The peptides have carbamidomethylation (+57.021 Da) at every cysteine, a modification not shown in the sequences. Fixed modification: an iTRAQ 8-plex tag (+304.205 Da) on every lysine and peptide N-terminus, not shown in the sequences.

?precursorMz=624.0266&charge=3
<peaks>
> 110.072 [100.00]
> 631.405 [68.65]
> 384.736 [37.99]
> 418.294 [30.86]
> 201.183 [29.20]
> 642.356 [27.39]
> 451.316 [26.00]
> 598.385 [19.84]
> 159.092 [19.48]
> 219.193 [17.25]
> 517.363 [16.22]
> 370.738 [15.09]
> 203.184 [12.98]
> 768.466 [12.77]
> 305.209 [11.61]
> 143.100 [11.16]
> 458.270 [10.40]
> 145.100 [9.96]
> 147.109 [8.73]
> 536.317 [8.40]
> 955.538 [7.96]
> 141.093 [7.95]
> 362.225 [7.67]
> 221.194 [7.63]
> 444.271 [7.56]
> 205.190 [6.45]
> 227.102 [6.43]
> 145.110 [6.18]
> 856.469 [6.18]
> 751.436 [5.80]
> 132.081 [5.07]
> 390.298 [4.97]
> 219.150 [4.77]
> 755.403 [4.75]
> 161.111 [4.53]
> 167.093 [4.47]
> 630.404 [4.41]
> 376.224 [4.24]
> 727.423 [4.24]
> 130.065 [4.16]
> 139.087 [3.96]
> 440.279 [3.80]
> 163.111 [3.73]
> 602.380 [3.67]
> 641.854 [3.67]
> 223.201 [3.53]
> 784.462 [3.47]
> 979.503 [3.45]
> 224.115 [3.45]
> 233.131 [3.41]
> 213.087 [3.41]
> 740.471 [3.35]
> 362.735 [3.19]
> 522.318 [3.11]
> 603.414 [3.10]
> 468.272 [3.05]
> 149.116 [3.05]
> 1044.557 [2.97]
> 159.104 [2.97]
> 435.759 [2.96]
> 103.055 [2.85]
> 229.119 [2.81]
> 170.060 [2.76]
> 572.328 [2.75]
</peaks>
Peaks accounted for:
451.316 → y1 +K
598.385 → y2 +F
727.423 → y3 +E
856.469 → y4 +E
955.538 → y5 +V
418.294 → b1 +L
517.363 → b2 +V
631.405 → b3 +N
768.466 → b4 +H
384.736 → b4^2
458.270 → b5^2 +F
572.328 → b7^2 +VE
751.436 → b4-17
376.224 → b4-17^2
390.298 → a1
603.414 → a3
740.471 → a4
229.119 → internal VE
110.072 → imm(H)
305.209 → cleaved tag
Likeliest peptide: LVNHFVEEFK
Confidence: firm, 99%
Runners-up: none
Modifications: only the fixed ones; Calculated mass: 1869.0610 Da; Bond coverage: 9 of 9; Precursor neutral mass: 1869.058 Da; Residues the ladder does not order: none

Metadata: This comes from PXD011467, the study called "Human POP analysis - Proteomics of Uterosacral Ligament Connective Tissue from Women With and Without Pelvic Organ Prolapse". Organism: Homo sapiens. Proteins were cut into peptides with trypsin. The instrument was Q Exactive.